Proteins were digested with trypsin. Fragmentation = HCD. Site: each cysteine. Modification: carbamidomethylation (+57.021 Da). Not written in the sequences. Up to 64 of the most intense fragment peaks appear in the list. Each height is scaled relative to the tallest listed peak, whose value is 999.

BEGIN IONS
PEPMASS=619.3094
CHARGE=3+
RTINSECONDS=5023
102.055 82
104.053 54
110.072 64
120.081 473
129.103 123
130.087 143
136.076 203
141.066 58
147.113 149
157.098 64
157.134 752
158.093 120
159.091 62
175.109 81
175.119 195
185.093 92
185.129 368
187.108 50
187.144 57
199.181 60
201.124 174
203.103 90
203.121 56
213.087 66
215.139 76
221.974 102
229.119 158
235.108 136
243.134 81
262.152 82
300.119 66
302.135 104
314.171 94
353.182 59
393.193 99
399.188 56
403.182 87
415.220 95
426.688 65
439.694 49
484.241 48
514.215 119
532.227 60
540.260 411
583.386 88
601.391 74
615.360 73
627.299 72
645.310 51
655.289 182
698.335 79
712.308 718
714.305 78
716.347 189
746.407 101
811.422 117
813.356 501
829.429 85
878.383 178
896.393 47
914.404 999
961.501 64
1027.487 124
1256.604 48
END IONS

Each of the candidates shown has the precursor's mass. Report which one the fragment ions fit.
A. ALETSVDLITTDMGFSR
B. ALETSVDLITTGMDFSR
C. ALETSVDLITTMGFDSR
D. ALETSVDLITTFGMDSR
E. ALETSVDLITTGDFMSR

E, which is ALETSVDLITTGDFMSR.

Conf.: 99%
Fragment ions:
- 102.055: imm E
- 104.053: imm M
- 120.081: imm F
- 157.134: a2
- 158.093: y1-NH3
- 175.109: TT-CO internal
- 175.119: y1
- 185.093: TT-H2O internal
- 185.129: b2
- 187.108: SV internal
- 187.144: IT-CO internal
- 201.124: DL-CO internal
- 203.103: TT internal
- 215.139: IT internal
- 229.119: DL internal
- 243.134: LE internal
- 262.152: y2
- 302.135: SVD internal
- 314.171: b3
- 393.193: y3
- 403.182: TSVD internal
- 415.220: b4
- 484.241: b5-H2O
- 540.260: y4
- 655.289: y5
- 698.335: b7-H2O
- 712.308: y6
- 716.347: b7
- 811.422: b8-H2O
- 813.356: y7
- 829.429: b8
- 896.393: y8-H2O
- 914.404: y8
- 1027.487: y9